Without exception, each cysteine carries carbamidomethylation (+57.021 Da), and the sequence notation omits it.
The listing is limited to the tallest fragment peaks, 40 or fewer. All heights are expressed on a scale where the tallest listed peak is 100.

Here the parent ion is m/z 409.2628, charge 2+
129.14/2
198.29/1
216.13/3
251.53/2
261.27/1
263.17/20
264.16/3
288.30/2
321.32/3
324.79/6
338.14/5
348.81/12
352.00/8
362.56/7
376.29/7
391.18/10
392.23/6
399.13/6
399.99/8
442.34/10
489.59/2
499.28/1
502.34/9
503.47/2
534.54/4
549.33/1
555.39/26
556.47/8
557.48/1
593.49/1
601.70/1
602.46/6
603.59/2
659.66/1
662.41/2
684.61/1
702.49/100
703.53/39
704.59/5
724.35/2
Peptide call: SKLILFP 0.99
Chemical formula: C41H68N8O9
Calculated monoisotopic mass: 816.5109 Da
Error: +0.1 ppm
Matched intensity: 68%
Peak identities: 216.13 is b2, 263.17 is y2, 352.00 is b6++, 376.29 is y3, 442.34 is b4, 555.39 is b5, 556.47 is b5 M+1, 602.46 is y5, 603.59 is y5 M+1, 702.49 is b6, 703.53 is b6 M+1

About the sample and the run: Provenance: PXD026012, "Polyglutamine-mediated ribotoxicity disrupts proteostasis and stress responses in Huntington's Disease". The study covers Homo sapiens and Mus musculus. Conditions of this sample: method: CID, ion trap MS/MS peak list (MaxQuant). The peptides come from proteins digested with trypsin. Low-resolution MS/MS; allow 0.5 m/z on fragment masses.